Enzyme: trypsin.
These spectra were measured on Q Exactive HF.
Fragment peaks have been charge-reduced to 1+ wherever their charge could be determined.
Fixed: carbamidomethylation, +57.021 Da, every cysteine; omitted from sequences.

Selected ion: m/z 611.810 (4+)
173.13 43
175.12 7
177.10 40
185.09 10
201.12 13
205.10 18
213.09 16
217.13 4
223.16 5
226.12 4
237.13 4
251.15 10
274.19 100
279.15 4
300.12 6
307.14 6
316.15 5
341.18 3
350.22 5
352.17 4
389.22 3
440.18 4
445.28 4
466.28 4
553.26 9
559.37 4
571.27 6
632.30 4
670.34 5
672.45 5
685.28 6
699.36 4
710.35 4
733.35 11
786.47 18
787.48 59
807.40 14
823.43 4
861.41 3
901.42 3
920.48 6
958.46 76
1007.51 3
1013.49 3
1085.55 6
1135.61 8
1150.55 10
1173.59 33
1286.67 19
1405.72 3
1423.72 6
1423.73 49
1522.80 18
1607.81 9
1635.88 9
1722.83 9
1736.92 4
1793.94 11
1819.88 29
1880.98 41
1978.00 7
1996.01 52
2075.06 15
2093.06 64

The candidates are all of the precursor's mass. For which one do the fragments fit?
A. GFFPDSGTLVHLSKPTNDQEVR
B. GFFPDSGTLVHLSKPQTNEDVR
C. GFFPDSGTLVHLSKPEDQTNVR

Choice B, GFFPDSGTLVHLSKPQTNEDVR.

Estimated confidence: 0.99
Ion assignments:
  173.13 internal LS-CO
  175.12 y1
  177.10 a2
  185.09 internal PD-CO
  201.12 internal LS
  205.10 b2
  213.09 internal PD
  223.16 internal HL-CO
  226.12 internal PQ
  237.13 internal VH
  251.15 internal HL
  274.19 y2
  300.12 internal PDS
  350.22 internal LVH
  352.17 b3
  389.22 y3
  466.28 internal HLSK
  571.27 internal PDSGTL
  632.30 y5
  685.28 internal PQTNED
  733.35 y6
  861.41 y7
  958.46 y8
  1173.59 y10
  1286.67 y11
  1405.72 y12-H2O
  1423.73 y12
  1522.80 y13
  1635.88 y14
  1736.92 y15
  1793.94 y16
  1880.98 y17
  1978.00 y18-H2O
  1996.01 y18
  2075.06 y19-H2O
  2093.06 y19